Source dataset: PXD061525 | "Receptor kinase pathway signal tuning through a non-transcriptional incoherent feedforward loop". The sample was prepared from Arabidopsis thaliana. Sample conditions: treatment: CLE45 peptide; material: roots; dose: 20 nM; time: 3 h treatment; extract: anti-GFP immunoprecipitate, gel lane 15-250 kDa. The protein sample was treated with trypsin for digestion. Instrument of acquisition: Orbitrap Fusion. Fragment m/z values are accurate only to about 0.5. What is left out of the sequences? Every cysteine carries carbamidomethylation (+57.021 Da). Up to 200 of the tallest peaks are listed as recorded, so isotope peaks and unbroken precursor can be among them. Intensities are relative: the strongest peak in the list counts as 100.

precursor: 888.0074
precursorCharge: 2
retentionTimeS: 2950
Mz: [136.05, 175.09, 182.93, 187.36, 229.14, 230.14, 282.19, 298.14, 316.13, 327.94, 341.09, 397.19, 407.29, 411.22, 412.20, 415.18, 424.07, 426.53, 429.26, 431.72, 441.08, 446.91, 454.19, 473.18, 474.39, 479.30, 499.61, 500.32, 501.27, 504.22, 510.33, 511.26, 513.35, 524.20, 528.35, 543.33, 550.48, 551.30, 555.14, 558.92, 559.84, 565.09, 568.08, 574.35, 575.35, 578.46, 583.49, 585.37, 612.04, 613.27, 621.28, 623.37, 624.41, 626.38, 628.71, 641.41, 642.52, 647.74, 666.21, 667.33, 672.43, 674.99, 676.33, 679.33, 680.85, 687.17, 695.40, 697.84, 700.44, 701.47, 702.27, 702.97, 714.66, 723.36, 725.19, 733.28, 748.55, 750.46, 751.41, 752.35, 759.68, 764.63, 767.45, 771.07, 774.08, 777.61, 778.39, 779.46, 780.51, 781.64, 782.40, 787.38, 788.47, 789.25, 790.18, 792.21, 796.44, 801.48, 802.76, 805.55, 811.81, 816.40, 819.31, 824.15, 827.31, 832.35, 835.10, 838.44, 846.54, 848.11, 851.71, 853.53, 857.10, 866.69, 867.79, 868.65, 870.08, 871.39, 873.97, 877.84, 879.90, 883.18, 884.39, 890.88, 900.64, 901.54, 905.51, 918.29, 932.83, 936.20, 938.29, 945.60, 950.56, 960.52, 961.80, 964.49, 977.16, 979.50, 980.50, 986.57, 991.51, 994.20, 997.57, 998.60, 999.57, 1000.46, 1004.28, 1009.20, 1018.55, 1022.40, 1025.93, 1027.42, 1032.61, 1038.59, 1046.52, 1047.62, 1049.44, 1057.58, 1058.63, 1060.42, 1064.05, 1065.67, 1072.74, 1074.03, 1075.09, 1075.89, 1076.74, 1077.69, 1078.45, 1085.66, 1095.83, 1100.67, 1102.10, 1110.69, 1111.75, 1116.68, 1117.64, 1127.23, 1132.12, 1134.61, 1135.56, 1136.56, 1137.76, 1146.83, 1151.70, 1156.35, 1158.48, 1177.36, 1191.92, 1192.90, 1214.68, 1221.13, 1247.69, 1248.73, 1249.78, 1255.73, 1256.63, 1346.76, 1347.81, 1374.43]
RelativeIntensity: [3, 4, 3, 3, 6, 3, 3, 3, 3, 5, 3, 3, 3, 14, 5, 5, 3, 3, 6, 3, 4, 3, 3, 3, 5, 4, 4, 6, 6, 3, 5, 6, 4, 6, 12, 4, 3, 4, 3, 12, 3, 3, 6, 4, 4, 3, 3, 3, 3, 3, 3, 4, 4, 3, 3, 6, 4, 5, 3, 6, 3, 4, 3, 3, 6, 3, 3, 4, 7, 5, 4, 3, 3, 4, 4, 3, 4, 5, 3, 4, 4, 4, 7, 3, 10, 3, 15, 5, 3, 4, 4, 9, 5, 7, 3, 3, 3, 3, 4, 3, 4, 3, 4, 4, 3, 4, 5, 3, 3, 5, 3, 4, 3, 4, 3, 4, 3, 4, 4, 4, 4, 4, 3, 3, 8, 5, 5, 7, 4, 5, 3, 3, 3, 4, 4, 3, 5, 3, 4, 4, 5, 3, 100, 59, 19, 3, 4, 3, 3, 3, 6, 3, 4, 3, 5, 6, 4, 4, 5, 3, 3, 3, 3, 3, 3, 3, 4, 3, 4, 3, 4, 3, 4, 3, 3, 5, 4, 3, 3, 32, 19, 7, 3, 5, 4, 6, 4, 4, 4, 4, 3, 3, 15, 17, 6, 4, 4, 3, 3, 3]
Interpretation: LDVTVLHPLSPEVISR (99%)
Modified residues: none
Elemental formula: C80H135N21O24
Theoretical neutral mass: 1773.9989 Da
Mass error: +0.8 ppm
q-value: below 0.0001
Observed mass: 1774.000 Da
Labelled peaks:
m/z 175.09: y1 +R
m/z 474.39: y4 +VIS
m/z 700.44: y6 +PE
m/z 787.38: y7 +S
m/z 997.57: y9 +PL
m/z 1134.61: y10 +H
m/z 1247.69: y11 +L
m/z 1346.76: y12 +V
m/z 774.08: y14 2+ +VT
m/z 229.14: b2 +LD
m/z 429.26: b4 +VT
m/z 528.35: b5 +V
m/z 641.41: b6 +L
m/z 778.39: b7 +H
m/z 1116.68: y10-H2O
m/z 558.92: y10-H2O 2+
m/z 411.22: b4-H2O
m/z 510.33: b5-H2O
m/z 623.37: b6-H2O
m/z 1057.58: b10-H2O
m/z 500.32: a5
m/z 750.46: a7
m/z 412.20: b4-H2O 13C
m/z 779.46: b7 13C
m/z 788.47: y7 13C
m/z 998.60: y9 13C
m/z 1135.56: y10 13C
m/z 1347.81: y12 13C